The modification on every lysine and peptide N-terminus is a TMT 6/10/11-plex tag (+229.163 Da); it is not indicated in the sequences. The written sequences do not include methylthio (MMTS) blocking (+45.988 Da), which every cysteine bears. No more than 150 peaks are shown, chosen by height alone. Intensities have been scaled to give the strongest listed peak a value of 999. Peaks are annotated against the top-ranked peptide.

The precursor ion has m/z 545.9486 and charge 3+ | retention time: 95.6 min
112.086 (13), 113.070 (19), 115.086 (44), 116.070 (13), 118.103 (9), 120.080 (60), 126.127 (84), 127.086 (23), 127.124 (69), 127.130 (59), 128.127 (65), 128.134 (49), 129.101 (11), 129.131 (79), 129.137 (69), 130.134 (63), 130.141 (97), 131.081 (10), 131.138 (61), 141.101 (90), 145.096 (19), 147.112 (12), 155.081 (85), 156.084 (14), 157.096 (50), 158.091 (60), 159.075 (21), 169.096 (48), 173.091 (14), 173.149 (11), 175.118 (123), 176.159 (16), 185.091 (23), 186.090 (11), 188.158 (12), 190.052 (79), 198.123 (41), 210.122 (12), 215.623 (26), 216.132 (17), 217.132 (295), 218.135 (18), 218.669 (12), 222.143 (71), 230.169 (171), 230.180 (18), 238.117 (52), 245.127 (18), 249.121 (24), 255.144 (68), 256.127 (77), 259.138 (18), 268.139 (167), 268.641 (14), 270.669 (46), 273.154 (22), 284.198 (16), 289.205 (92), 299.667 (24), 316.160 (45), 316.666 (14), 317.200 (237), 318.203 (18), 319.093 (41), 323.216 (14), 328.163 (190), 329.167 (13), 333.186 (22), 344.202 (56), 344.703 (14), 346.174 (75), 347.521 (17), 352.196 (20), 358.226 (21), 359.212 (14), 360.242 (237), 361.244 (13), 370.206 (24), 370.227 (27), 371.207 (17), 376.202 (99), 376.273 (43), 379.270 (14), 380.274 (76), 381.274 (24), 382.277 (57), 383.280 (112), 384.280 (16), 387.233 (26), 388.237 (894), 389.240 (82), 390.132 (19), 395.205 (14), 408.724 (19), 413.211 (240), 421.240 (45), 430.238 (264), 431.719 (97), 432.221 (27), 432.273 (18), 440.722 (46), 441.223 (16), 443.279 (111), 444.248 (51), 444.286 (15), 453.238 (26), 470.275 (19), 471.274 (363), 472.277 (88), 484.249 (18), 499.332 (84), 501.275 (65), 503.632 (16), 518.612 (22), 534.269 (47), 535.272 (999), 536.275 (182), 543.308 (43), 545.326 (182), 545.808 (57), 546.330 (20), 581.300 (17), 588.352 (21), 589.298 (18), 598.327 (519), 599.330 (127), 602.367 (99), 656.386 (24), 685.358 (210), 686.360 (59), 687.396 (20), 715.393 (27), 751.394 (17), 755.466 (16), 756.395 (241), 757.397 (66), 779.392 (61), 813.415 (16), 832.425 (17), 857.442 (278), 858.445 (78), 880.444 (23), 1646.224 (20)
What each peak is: y1 175.118, y3 333.186, y4 430.238, y4++ 215.623, y5 501.275, y6 598.327, y6++ 299.667, y7 685.358, y8 756.395, y9 857.442, b1 317.200, b2 388.237, b3 535.272, b5 779.392, b6 880.444, y1-NH3 158.091, y2-NH3 259.138, y3-NH3 316.160, y4-NH3 413.211, y5-NH3 484.249, y6-NH3 581.300, b2-H2O 370.227, b3-CH4SO 471.274, b5-CH4SO 715.393, a1 289.205, a2 360.242, a5 751.394, PG-CO internal 127.086, AS-CO internal 131.081, PA-CO internal 141.101, TA-CO internal 145.096, PG internal 155.081, SP-CO internal 157.096, AS internal 159.075, PA internal 169.096, TA internal 173.091, SP internal 185.091, PF-CO internal 217.132, ASP-H2O internal 238.117, PF internal 245.127, FT internal 249.121, ASP internal 256.127, PFT-H2O internal 328.163, PFT internal 346.174, Imm-R-NH3 112.086, Imm-F 120.080, tag ion 230.169, reporter 126.127, reporter 127.124, reporter 127.130, reporter 128.127, reporter 128.134, reporter 129.131, reporter 129.137, reporter 130.134, reporter 130.141, reporter 131.138, PG internal 13C 156.084, PF-CO internal 13C 218.135, b1 13C 318.203, PFT-H2O internal 13C 329.167, a2 13C 361.244, b2 13C 389.240, b3-CH4SO 13C 472.277, b3 13C 536.275, y6 13C 599.330, y7 13C 686.360, y8 13C 757.397, y9 13C 858.445
First choice: SAM[Oxidation]PFTASPAPGTR (prob. 0.99)
Modifications: oxidation on M3
Elemental formula: C68[13C]4H115N18[15N]O22S
Monoisotopic mass: 1634.8289 Da
Precursor error: -3.0 ppm
Cleavages seen: 11 of 13
Taxon: Rattus norvegicus

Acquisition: Species listed for the study: Mus musculus and Rattus norvegicus. Digestion protease: trypsin. Recorded on Q Exactive HF.